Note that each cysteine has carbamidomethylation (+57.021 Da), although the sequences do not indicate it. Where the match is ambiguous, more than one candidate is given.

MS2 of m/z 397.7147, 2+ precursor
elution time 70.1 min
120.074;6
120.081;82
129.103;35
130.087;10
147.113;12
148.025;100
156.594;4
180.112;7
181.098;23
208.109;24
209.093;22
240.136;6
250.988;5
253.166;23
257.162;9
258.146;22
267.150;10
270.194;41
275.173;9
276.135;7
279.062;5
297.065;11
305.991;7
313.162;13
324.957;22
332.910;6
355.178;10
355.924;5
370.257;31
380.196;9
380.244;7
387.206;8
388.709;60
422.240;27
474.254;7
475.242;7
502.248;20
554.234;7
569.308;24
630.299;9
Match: QPFFQK 0.98
Formula: C39H55N9O9
Error: +3.2 ppm
Bonds covered: 4 of 5
Observed mass: 793.415 Da
Matched peaks: [(120.081, "F immonium"), (388.709, "p-H2O^2"), (129.103, "y1-H2O"), (422.240, "y3"), (569.308, "y4"), (208.109, "b2-H2O"), (258.146, "y2-NH3"), (209.093, "b2-NH3"), (502.248, "b4-H2O"), (147.113, "y1"), (130.087, "y1-NH3"), (355.178, "b3-H2O"), (630.299, "b5-H2O"), (257.162, "y2-H2O"), (275.173, "y2"), (276.135, "internal-FQ")]

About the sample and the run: The sample comes from Homo sapiens. Protease for the digest: trypsin. MS/MS fragmentation: HCD.